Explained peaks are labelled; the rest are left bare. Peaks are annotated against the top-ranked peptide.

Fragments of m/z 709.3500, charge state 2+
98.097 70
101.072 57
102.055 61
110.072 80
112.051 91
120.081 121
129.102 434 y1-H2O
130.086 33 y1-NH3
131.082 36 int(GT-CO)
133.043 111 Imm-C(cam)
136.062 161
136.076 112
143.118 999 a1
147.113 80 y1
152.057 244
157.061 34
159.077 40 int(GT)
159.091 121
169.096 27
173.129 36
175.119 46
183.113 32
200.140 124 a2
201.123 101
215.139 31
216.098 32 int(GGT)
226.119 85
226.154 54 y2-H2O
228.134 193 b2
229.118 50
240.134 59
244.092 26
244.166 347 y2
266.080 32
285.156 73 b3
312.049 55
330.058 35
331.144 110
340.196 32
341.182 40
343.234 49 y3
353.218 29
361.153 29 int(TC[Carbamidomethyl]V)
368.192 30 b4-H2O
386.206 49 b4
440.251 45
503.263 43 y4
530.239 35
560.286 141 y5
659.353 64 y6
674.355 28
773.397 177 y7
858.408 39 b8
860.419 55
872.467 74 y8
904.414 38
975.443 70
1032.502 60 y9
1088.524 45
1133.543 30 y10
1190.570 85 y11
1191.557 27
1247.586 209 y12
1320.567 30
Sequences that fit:
* [Carbamidomethyl]-LGGTC[Carbamidomethyl]VNVGC[Carbamidomethyl]VPK 0.85
PTMs: carbamidomethylation on the N-terminus, carbamidomethylation on C5 and carbamidomethylation on C10 | Monoisotopic mass: 1416.6854 Da | Precursor error: +0.1 ppm | Explained intensity: 61% | Bonds covered: 12 of 12 | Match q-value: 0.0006 | Source protein: Glutathione reductase, mitochondrial (Gsr, P47791) | Residues: 76-88 | Species: Mus musculus

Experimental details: The sample is from Mus musculus. Conditions of this sample: strain: NOD; material: pancreatic islets. Protease used: trypsin. Instrument used: timsTOF. The software merged each recognised isotope cluster into one peak at charge 1.